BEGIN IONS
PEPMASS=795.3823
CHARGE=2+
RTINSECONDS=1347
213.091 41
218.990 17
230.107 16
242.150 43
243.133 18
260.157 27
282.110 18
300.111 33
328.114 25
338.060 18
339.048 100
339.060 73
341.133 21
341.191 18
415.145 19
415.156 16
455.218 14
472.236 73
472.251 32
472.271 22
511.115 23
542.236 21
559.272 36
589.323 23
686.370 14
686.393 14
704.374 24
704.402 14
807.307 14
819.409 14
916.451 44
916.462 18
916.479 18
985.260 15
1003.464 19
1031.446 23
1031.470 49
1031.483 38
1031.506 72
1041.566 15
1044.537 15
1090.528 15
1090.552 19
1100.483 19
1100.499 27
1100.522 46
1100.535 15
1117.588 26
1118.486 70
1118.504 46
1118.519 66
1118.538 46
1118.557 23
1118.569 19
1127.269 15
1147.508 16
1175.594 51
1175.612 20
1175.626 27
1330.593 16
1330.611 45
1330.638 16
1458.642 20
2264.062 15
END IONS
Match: SPDDPSRYISPDQL
ID confidence: probable, 90%
Theoretical neutral mass: 1588.7369 Da
Error: +8.3 ppm
Explained intensity: 29%
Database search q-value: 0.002
Protein match: Alpha-enolase (ENO1, P06733)
Location: 263-276
Protein's organism: Homo sapiens
Precursor neutral mass: 1588.750 Da
Residues whose order the peaks leave open: S1-D3, P5-I9, P11-D12
Matched peaks:
260.16,y2
472.24,y4
559.27,y5
1175.61,y10
300.11,b3
415.15,b4
1031.48,b9
1118.50,b10
1330.59,b12
1458.64,b13
242.15,y2-H2O
243.13,y2-NH3
455.22,y4-NH3
542.24,y5-NH3
282.11,b3-H2O
1100.50,b10-H2O
328.11,int(PDD)
341.19,int(PSR)
704.37,int(PSRYIS)

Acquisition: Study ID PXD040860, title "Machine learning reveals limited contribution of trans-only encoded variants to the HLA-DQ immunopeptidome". The sample was obtained from Homo sapiens. The samples were not digested with a protease. Source instrument: TripleTOF 5600.